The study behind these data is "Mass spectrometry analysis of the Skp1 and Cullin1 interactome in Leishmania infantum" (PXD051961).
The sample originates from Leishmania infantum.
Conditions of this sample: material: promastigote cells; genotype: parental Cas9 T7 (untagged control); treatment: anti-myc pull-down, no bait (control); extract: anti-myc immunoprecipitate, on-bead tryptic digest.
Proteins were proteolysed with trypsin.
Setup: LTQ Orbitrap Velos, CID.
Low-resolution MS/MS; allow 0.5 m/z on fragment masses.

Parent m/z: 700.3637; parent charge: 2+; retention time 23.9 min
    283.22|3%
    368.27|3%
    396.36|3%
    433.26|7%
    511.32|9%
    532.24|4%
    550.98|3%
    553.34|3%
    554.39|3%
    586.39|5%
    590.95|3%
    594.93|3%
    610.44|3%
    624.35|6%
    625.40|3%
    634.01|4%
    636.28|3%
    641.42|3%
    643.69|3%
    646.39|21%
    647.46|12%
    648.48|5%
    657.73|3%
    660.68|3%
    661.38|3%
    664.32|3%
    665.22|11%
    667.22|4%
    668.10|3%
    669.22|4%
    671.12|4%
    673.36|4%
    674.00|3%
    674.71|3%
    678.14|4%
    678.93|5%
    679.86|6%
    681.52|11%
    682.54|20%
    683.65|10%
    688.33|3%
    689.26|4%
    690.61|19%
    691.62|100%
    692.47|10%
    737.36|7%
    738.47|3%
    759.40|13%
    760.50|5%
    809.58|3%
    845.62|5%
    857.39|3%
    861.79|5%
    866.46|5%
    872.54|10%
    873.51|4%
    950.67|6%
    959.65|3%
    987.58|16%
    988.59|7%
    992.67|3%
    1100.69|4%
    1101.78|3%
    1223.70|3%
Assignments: 433.26: y_3 +EER | 532.24: y_4 +V | 646.39: y_5 +N | 759.40: y_6 +I | 872.54: y_7 +L | 987.58: y_8 +D | 1100.69: y_9 +I | 641.42: b_6 | 283.22: b_3-NH3 | 396.36: b_4-NH3 | 511.32: b_5-NH3 | 624.35: b_6-NH3 | 737.36: b_7-NH3 | 691.62: p-H2O 2+ | 738.47: b_7-NH3 isotope | 760.50: y_6 isotope | 873.51: y_7 isotope | 988.59: y_8 isotope | 1101.78: y_9 isotope
Best match: QGNIDLINVEER
How sure: 0.99
Formula: C58H98N18O22 | Theoretical neutral mass: 1398.7103 Da | Precursor error: +1.8 ppm | Bonds covered: 7 of 11 | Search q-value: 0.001 | Protein's organism: Leishmania infantum | Residues whose order the peaks leave open: Q1-N3, E10-R12